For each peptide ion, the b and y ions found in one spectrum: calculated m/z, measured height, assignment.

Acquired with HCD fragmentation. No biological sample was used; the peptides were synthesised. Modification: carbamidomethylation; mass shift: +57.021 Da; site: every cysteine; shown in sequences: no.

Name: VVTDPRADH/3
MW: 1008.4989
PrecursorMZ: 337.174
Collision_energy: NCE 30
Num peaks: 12
156.077 180 y1
199.144 110 b2
249.625 10 y4²⁺
271.104 20 y2
298.151 999 y5²⁺
342.141 20 y3
406.188 30 y7²⁺
455.723 20 y8²⁺
498.242 10 y4
595.295 200 y5
710.322 10 y6
811.369 20 y7

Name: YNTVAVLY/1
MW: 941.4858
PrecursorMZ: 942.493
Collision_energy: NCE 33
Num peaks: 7
278.114 878 b2
295.165 189 y2
379.161 999 b3
478.230 243 b4
549.267 526 b5
648.335 149 b6
761.419 40 b7

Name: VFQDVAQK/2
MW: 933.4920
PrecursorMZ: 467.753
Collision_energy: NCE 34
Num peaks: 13
147.113 360 y1
223.142 10 y4²⁺
247.144 340 b2
275.171 420 y2
344.685 30 y6²⁺
346.208 939 y3
375.203 30 b3
418.219 130 y7²⁺
445.277 599 y4
490.230 140 b4
560.304 869 y5
688.362 999 y6
835.431 569 y7